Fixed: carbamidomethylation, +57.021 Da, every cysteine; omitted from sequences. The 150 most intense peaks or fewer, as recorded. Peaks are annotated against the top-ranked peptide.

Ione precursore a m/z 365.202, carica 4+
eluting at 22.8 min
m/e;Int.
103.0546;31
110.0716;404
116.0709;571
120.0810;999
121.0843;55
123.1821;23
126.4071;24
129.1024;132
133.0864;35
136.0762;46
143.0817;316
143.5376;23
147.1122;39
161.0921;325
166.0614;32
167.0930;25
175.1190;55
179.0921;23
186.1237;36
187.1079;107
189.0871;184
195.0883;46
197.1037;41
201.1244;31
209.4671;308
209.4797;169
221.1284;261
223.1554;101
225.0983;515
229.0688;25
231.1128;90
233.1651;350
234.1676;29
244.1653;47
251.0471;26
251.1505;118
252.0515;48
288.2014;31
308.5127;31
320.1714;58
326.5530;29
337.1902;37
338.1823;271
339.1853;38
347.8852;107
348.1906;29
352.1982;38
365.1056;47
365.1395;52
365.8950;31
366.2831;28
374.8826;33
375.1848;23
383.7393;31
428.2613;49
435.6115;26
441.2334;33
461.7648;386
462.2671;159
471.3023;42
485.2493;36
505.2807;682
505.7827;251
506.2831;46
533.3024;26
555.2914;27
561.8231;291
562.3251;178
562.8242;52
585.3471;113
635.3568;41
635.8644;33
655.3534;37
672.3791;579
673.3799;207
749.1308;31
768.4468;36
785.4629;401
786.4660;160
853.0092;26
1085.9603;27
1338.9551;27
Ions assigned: y1 +K 147.1122; y2 +P 244.1653; y4 +AR 471.3023; y5 +N 585.3471; y6 +S 672.3791; y7 +I 785.4629; y8++ +H 461.7648; y9++ +S 505.2807; y9+++ 337.1902; y10++ +I 561.8231; y10+++ 374.8826; y11++ +F 635.3568; b2 +ST 189.0871; y1-H2O 129.1024; y6-NH3 655.3534; a2 161.0921; int. SH-CO 197.1037; int. IS 201.1244; int. HI-CO 223.1554; int. SH 225.0983; int. HI 251.1505; int. ISH-H2O 320.1714; int. ISH 338.1823; int. FIS 348.1906; int. FISH 485.2493; H immonium 110.0716; F immonium 120.0810; F immonium isotope 121.0843; int. ISH isotope 339.1853; y8++ isotope 462.2671; y9++ isotope 505.7827; y9++ 2nd isotope 506.2831; y10++ isotope 562.3251; y10++ 2nd isotope 562.8242; y11++ isotope 635.8644; y6 isotope 673.3799; y7 isotope 786.4660
Rank 1: STFISHISNARPK
Estimated probability: 99%
Modified residues: none; Formula: C64H104N20O19; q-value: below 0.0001; Protein: GTPase Obg (obg, Q0K6P6); Position in protein: 173-185

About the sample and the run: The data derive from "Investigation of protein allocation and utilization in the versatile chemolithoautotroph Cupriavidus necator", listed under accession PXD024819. Organism: Cupriavidus necator H16. Conditions of this sample: strain: H16 (DSM 428); genome: GCA_000009285.2; material: whole cells; setting: chemostat steady state; medium: minimal medium, ammonium limitation (fructose carbon source); dilution rate: 0.20 per hour. Protein digestion was performed with trypsin. Spectra were recorded on Q Exactive HF using HCD fragmentation.